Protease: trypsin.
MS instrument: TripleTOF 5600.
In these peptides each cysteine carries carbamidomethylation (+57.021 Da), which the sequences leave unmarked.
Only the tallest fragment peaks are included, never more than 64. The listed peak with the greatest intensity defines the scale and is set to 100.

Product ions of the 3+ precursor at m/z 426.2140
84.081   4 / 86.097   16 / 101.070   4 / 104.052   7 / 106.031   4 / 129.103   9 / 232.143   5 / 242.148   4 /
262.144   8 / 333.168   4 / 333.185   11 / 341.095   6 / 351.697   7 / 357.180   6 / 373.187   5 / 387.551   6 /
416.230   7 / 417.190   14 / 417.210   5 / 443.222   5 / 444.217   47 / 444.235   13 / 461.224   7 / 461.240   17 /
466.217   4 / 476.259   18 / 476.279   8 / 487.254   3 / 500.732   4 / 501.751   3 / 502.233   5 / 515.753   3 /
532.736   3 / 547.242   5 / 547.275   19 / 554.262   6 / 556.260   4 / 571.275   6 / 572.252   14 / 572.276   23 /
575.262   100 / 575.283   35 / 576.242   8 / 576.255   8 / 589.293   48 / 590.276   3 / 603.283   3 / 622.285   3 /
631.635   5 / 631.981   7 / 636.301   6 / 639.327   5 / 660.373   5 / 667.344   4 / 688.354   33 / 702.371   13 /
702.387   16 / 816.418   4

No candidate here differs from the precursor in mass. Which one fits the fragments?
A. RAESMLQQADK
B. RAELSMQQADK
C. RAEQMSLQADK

A, namely RAESMLQQADK.

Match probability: 99%
Peak assignments: 84.081 (imm. K-NH3), 86.097 (imm. L/I), 101.070 (imm. Q), 104.052 (imm. M), 129.103 (y1-H2O), 262.144 (y2), 333.185 (y3), 351.697 (y6(2+)), 416.230 (a4), 417.210 (y7(2+)), 443.222 (y4-H2O), 444.217 (b4), 461.240 (y4), 571.275 (y5-H2O), 572.276 (y5-NH3), 575.262 (b5), 589.293 (y5), 688.354 (b6), 702.371 (y6), 816.418 (b7)